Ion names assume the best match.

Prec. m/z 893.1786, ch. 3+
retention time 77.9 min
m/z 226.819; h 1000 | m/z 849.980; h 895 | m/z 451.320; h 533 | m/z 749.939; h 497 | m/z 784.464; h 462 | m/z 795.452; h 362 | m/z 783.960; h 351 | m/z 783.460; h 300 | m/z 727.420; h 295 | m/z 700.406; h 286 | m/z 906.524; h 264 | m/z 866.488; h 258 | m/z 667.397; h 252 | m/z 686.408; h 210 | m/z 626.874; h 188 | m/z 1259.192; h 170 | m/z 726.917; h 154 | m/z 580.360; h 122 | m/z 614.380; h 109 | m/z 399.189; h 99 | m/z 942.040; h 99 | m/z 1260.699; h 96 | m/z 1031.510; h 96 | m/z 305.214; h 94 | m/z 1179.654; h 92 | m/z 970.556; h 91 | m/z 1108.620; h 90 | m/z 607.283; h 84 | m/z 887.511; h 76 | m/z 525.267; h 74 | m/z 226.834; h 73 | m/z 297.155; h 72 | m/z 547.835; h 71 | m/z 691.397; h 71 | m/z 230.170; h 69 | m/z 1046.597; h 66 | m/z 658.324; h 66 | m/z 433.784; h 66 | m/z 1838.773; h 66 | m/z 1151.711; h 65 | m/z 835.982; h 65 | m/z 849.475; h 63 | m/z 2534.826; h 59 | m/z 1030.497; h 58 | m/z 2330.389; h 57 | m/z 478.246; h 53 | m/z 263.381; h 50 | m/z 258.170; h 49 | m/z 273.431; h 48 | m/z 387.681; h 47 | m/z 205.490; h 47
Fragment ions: 305.214 = tag ion | 433.784 = b2 2+ | 451.320 = y1 | 547.835 = b4 2+ | 580.360 = y2 | 626.874 = b6 2+ | 667.397 = y3 | 691.397 = b7-H2O 2+ | 700.406 = b7 2+ | 749.939 = b8 2+ | 795.452 = y5 | 849.475 = y6-NH3 | 849.980 = b10 2+ | 866.488 = y6 | 887.511 = parent-NH3 3+ | 906.524 = b11 2+ | 942.040 = b12 2+ | 970.556 = b13 2+ | 1108.620 = y8 | 1179.654 = y9 | 1260.699 = y10-H2O
Matches: {"(tmtpro)-EK(tmtpro)VEGTFVAELAGASEK(tmtpro)": "99%"}
Monoisotopic mass: 2676.5156 Da
Intensity explained: 51%
Taxon: Bdellovibrio bacteriovorus
Order taken from the database: E1-K2, V3-E4, G5-T6

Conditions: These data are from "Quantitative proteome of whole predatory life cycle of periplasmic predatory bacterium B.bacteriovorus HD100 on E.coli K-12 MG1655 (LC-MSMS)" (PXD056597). Organism(s): Bdellovibrio bacteriovorus HD100. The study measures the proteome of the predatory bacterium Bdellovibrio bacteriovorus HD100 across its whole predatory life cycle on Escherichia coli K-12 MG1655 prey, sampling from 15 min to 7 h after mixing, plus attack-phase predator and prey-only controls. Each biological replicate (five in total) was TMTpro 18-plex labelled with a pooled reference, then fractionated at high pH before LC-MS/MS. Experimental condition: strain: HD100 and K-12 MG1655; material: cell pellet; genotype: wild type; medium: Ca/HEPES buffer. Digested with trypsin. Measurements were performed with Orbitrap Fusion Lumos as the instrument.